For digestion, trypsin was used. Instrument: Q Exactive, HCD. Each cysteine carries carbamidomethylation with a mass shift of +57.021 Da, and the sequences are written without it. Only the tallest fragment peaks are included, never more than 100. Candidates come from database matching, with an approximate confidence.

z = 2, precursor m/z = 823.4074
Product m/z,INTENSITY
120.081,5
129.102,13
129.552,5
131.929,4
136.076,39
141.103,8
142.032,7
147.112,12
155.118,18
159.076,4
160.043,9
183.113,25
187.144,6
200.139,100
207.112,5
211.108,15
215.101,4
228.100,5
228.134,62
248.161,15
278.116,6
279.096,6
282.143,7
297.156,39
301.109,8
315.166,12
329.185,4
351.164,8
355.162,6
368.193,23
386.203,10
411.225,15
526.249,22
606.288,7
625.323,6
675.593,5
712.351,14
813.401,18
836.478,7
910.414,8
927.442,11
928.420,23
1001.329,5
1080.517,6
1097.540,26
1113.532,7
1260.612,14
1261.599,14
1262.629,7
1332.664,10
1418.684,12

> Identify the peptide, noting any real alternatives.
NLSAYGLNTSVDYTK, 99%

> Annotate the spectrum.
200.139 -> a2+ | 228.134 -> b2+ | 136.076 -> immonium Y | 297.156 -> b3-H2O+ | 1097.540 -> y10+ | 368.193 -> b4-H2O+ | 526.249 -> y4+ | 813.401 -> y7+ | 411.225 -> y3+ | 248.161 -> y2+ | 211.108 -> b2-NH3+ | 712.351 -> y6+ | 1260.612 -> y11+ | 129.102 -> y1-H2O+ | 1418.684 -> y13+ | 147.112 -> y1+ | 315.166 -> b3+ | 927.442 -> y8+ | 386.203 -> b4+ | 910.414 -> y8-NH3+ | 606.288 -> b6+ | 625.323 -> y5+ | 279.096 -> int DY | 1080.517 -> y10-NH3+ | 329.185 -> int LNT | 215.101 -> int VD | 159.076 -> int SA

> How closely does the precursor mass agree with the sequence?
m/z (calc) = 823.4070; error = +0.4 ppm.

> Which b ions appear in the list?
b2, b3, b4 and b6.

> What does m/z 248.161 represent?
m/z 248.161 is due to y2+, that is, the last 2 residues (TK), charge 1+.